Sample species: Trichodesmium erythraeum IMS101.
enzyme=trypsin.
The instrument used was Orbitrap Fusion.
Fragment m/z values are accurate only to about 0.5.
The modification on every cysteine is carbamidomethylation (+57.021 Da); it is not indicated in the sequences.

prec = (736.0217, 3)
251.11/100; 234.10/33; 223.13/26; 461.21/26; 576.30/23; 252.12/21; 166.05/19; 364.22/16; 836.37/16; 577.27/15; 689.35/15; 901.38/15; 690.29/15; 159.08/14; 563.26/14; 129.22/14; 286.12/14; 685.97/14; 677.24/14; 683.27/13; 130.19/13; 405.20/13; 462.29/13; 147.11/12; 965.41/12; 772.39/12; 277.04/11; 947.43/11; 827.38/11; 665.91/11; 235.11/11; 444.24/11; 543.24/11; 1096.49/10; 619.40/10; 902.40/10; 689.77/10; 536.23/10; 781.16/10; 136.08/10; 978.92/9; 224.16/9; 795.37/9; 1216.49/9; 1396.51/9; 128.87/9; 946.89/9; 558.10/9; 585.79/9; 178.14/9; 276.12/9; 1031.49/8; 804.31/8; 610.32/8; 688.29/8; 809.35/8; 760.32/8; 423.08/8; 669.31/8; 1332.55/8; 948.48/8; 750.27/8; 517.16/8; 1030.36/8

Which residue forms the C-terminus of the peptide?
K (lysine).

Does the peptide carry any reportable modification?
Yes, as follows: oxidation on M12.

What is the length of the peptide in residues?
Its length is 18 residues.

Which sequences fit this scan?
LHIGDFKDWEEM[+15.9949]IDTNVK - 0.99

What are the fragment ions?
147.11 y1; 159.08 W immonium; 223.13 a2; 234.10 b2-17; 251.11 b2; 364.22 b3; 444.24 y4-17; 461.21 y4; 536.23 b5; 576.30 y5; 683.27 b6; 685.97 b11^2; 689.35 y6; 750.27 b12-18^2; 836.37 y7; 947.43 y8-18; 965.41 y8; 978.92 y16^2; 1030.36 b17^2

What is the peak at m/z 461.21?
The ion y4 gives the peak at m/z 461.21; it corresponds to the last 4 residues (TNVK), charge 1+.

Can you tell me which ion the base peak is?
The peak at m/z 251.11 is the ion b2, which here means the first 2 residues (LH), charge 1+.

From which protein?
Short-chain dehydrogenase/reductase SDR (Tery_0205, Q119Y0), residues 101 to 118.